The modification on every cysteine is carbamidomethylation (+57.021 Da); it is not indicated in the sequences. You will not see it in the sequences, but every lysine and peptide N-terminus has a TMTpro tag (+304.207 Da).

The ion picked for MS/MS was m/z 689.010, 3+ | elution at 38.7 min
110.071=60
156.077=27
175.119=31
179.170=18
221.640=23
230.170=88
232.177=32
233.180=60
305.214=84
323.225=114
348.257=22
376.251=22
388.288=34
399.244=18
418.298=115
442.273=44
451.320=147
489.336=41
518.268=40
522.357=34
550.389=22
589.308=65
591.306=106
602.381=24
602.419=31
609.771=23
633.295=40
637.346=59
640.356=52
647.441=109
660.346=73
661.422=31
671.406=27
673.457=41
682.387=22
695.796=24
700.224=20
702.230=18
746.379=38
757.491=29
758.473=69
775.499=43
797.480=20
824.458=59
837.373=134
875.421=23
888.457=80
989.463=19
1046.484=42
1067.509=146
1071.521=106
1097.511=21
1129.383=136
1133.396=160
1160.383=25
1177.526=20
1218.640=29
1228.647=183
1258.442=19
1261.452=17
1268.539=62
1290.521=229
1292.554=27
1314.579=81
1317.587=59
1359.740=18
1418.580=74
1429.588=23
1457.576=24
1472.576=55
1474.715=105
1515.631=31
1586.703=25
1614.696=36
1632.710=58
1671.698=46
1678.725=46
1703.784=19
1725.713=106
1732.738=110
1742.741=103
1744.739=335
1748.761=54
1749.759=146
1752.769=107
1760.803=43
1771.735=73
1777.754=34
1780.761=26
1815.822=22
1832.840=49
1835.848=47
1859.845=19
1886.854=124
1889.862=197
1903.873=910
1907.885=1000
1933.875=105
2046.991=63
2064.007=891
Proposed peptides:
1. GNDMDSTQDQPVK plus a sodium ion in place of a proton (+21.982 Da), site not determined (40%)
2. something unlisted (60%)
Measured neutral mass: 2064.008 Da
Peak labels: 451.320: y(1) | 550.389: y(2) | 647.441: y(3) | 775.499: y(4) | 1228.647: y(8) | 1474.715: y(10) | 1703.784: y(12) | 591.306: b(3) | 837.373: b(5) | 1290.521: b(9) | 1418.580: b(10) | 1515.631: b(11) | 1614.696: b(12) | 757.491: y(4)-H2O | 758.473: y(4)-NH3 | 1586.703: a(12) | 305.214: cleaved tag

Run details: Source organism: Rattus norvegicus. The sample: material: hippocampus; time: aged (70 weeks old at start); tmt mix: ethanol gavage and water gavage rats; fraction: 13. Protease: trypsin. These spectra were measured on Q Exactive HF.